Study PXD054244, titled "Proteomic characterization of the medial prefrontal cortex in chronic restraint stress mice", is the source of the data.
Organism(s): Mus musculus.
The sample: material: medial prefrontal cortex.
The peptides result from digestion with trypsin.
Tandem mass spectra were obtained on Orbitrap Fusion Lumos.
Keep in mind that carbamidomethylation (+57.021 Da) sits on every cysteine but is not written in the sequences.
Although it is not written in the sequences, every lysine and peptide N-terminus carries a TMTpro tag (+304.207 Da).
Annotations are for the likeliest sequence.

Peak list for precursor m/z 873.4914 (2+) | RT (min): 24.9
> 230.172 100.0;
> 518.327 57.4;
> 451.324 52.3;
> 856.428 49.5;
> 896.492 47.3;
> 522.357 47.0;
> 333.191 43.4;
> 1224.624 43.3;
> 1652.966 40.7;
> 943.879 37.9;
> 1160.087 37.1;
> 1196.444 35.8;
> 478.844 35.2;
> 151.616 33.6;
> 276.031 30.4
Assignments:
451.324,y(1)+ +K
522.357,y(2)+ +A
518.327,b(3)+ +GGV
896.492,b(6)+ +YSQ
1224.624,b(9)+ +EQA
Rank 1: GGVYSQEQAAK
Posterior probability: 0.90
Close rivals: nothing close
Chemical formula: C64[13C]14H126N16[15N]4O24
Precursor mass error: +4.4 ppm
Explained intensity: 36%
Cleavages seen: 4 of 10
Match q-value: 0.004
Protein: Guanine nucleotide-binding protein-like 3-like protein (Gnl3l, Q6PGG6)
Measured neutral mass: 1744.968 Da
Order taken from the database: G1-V3, Y4-Q6, E7-A9